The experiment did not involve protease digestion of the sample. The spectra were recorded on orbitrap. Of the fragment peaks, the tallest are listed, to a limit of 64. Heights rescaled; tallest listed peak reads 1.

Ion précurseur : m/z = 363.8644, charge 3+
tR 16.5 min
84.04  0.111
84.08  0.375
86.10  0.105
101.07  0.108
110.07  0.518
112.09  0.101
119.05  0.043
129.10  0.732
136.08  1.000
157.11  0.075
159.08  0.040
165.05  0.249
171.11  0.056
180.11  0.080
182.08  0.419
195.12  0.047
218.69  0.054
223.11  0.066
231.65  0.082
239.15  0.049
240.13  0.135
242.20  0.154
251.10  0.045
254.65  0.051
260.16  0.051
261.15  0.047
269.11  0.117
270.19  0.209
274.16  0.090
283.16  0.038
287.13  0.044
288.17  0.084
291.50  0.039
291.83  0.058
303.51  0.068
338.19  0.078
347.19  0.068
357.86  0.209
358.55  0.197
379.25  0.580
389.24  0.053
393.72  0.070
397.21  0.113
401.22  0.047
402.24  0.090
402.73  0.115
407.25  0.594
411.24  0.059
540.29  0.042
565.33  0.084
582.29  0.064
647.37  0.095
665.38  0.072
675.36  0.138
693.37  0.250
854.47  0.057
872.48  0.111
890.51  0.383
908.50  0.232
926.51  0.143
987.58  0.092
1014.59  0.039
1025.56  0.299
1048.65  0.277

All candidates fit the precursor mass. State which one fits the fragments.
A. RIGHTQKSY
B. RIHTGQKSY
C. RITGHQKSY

Answer: B

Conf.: 0.99
Peak identities: 136.08 immonium Y | 407.25 b3 | 379.25 a3 | 110.07 immonium H | 182.08 y1 | 84.08 immonium K-NH3 | 693.37 b6 | 908.50 b8 | 270.19 b2 | 357.86 prec-H2O+++ | 242.20 a2 | 675.36 b6-H2O | 269.11 y2 | 402.73 b7-NH3++ | 397.21 y3 | 84.04 immonium Q-NH3 | 101.07 immonium Q | 86.10 immonium L/I | 112.09 immonium R-NH3 | 274.16 b5-H2O++ | 402.24 b7-H2O++ | 338.19 b6-H2O++ | 347.19 b6++ | 582.29 y5 | 411.24 b7++ | 389.24 b3-H2O | 254.65 b4++ | 195.12 b3-H2O++ | 401.22 GQKS internal | 251.10 y2-H2O | 287.13 TGQ internal | 159.08 TG internal | 283.16 b5++